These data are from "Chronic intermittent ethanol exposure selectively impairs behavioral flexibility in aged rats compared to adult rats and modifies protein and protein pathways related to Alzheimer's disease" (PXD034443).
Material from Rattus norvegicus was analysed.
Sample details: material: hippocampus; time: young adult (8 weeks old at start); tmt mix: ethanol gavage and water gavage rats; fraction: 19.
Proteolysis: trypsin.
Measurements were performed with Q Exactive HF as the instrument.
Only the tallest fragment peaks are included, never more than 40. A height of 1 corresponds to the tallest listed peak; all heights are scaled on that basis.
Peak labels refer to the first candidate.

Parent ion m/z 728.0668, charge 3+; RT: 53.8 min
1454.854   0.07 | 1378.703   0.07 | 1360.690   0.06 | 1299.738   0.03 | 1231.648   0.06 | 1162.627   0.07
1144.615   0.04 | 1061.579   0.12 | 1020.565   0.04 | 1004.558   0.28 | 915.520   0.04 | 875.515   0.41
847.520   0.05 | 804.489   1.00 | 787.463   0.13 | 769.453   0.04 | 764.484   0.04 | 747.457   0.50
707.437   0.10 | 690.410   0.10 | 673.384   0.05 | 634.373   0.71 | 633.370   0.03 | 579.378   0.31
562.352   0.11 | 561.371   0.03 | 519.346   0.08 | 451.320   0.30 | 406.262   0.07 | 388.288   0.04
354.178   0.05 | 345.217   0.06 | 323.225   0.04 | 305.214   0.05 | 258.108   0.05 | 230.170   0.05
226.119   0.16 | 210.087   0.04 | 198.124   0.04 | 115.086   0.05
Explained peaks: internal PQ-CO (198.124) | internal PQ (226.119) | internal QE (258.108) | tag ion (305.214) | internal PQQ (354.178) | b1 (406.262) | y1 (451.320) | b2 (519.346) | y2-H2O (561.371) | y2-NH3 (562.352) | y2 (579.378) | b3 (634.373) | y3-NH3 (690.410) | y3 (707.437) | b4 (747.457) | y4-NH3 (787.463) | y4 (804.489) | a5 (847.520) | b5 (875.515) | y5-H2O (915.520) | b6 (1004.558) | y6 (1020.565) | b7 (1061.579) | b8-H2O (1144.615) | b8 (1162.627) | b9-H2O (1231.648) | b10-H2O (1360.690) | b10 (1378.703)
Peptide matches: {"(+304.21)-TLDLQEGTSEPQQK(+304.21)": "near certain"}
PTMs: a TMTpro tag on the N-terminus and a TMTpro tag on K14
Precursor mass error: +0.5 ppm
Share of listed intensity explained: 90%
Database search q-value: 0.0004
Protein match: SPARC-like protein 1 (Sparcl1, P24054)
Residues: 107-120
Precursor neutral mass: 2181.179 Da
Order not fixed by the main ion series: S9-E10